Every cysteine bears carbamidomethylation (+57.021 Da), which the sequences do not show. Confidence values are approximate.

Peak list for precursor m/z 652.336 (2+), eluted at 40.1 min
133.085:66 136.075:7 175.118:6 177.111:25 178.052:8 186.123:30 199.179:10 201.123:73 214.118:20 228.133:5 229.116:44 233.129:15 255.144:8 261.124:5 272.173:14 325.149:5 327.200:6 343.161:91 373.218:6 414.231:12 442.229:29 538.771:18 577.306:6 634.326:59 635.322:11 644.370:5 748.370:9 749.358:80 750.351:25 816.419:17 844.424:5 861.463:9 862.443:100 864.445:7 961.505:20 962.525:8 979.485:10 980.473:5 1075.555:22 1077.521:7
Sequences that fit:
1. DINVIN(deam)GGFTPR [firm]
PTMs: deamidation on N6; Elemental formula: C57H90N16O19; Monoisotopic mass: 1302.6568 Da; Explained intensity: 71%; Bonds covered: 9 of 11; Source protein: Uncharacterized protein YjdH (yjdH, O31649); Species: Bacillus subtilis; Residues whose order the peaks leave open: D1-I2, G8-F9
Marked peaks: {"y1": 175.12, "internal NV-CO": 186.12, "a2": 201.12, "internal NV": 214.12, "internal IN": 228.13, "b2": 229.12, "y2-NH3": 255.14, "y2": 272.17, "b3-H2O": 325.15, "internal INV": 327.20, "b3": 343.16, "y3": 373.22, "a4": 414.23, "b4": 442.23, "y5": 577.31, "y6": 634.33, "y7": 749.36, "y8-H2O": 844.42, "y8": 862.44, "y9": 961.51, "y10": 1075.56}

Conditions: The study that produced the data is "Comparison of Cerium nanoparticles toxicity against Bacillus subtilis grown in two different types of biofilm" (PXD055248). The origin of the sample is Bacillus subtilis. The sample: strain: NCIB3610. Protease: trypsin. Spectra were acquired on Q Exactive.